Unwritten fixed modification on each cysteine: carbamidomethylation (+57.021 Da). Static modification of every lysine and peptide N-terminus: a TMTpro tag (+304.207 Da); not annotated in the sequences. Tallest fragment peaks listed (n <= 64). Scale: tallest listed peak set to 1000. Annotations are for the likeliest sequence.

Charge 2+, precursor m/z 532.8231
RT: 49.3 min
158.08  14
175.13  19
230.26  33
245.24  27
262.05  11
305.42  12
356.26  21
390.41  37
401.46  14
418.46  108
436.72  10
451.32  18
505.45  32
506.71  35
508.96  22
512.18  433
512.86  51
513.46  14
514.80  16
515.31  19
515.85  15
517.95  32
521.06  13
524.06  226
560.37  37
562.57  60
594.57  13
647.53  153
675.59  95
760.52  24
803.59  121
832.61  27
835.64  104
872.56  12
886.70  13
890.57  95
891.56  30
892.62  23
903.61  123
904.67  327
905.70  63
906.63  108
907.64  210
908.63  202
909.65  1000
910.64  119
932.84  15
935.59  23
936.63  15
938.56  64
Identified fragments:
560.37  y5
647.53  y6 +S
418.46  b1 +L
505.45  b2 +S
562.57  b3 +G
675.59  b4 +L
803.59  b5 +Q
890.57  b6 +S
245.24  y2-NH3
524.06  prec-H2O^2+
891.56  b6 M+1
Rank 1: LSGLQSR [99%]
Modifications: only the fixed ones
Formula: C39[13C]7H82N12[15N]2O14
Theoretical neutral mass: 1063.6310 Da
Precursor error: +0.6 ppm
Explained intensity: 23%
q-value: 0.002
Neutral mass: 1063.632 Da
Order not fixed by the main ion series: none

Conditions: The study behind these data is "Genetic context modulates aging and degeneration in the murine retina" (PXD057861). Taxon: Mus musculus. Recorded for this sample: material: retina; mixed conditions: nine mouse strains at 4, 12 and 18 months, both sexes, plus pooled carrier channel. Digestion enzyme: trypsin. The instrument was Orbitrap Eclipse, and the fragmentation method was CID. Fragment m/z values are accurate only to about 0.5.